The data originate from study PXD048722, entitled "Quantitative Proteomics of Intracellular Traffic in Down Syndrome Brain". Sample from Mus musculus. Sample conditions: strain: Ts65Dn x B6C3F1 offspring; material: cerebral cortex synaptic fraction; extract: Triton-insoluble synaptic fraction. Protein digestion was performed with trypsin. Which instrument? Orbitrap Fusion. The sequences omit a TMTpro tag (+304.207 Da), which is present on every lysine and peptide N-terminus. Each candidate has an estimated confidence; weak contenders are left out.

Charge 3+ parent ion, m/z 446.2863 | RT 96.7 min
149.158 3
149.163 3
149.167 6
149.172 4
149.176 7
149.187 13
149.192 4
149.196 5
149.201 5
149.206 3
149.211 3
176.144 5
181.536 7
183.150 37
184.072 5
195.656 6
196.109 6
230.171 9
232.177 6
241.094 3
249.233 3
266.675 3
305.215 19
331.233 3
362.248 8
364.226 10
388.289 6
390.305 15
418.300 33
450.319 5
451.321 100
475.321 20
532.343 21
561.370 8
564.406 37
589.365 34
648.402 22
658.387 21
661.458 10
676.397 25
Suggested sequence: IGGGSPIK
Reliability: 99%
PTMs: only the fixed ones; Monoisotopic mass: 1335.8371 Da; Error: -0.0 ppm; Intensity explained: 68%; Bonds covered: 7 of 7; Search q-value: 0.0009; From protein: Ferrochelatase, mitochondrial (Fech, P22315); Organism: Mus musculus; Order taken from the database: none
Annotated peaks: 305.215 (tag ion), 331.233 (y3 2+), 390.305 (a1), 418.300 (b1), 451.321 (y1), 475.321 (b2), 532.343 (b3), 561.370 (a4), 564.406 (y2), 589.365 (b4), 648.402 (a5), 658.387 (b5-H2O), 661.458 (y3), 676.397 (b5)